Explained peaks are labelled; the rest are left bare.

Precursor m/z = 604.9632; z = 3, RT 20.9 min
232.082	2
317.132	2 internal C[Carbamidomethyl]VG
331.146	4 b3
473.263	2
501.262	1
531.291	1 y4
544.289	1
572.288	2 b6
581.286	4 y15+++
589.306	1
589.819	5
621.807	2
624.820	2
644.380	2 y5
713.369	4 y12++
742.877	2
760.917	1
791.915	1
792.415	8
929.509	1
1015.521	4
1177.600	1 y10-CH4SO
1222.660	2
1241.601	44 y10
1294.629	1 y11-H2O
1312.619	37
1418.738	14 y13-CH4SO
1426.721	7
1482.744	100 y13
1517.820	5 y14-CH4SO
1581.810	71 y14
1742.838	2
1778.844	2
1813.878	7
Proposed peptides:
- AC[Carbamidomethyl]VGLAPESHM[Oxidation]LLENR 90%
PTMs: carbamidomethylation on C2 and oxidation on M11
Chemical formula: C75H125N23O25S2
Precursor mass error: +1.1 ppm
Intensity explained: 74%
Bonds covered: 7 of 15
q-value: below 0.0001
Measured neutral mass: 1811.868 Da
Order not fixed by the main ion series: L5-A6, P7-M11, L13-R16

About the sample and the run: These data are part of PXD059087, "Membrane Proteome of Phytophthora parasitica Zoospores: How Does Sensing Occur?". The sample derives from Phytophthora nicotianae. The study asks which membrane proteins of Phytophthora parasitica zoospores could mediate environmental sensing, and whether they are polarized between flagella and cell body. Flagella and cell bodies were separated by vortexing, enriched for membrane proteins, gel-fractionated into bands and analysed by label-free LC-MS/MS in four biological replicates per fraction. Experimental condition: material: zoospore flagella membrane fraction; time: zoospore stage; medium: V8 liquid medium, then 2% water agar for 7 days, zoospores released in water; extract: membrane-enriched (Mem-PER), SDS-PAGE gel band in-gel tryptic digest. Enzyme: trypsin. Instrument: timsTOF Pro.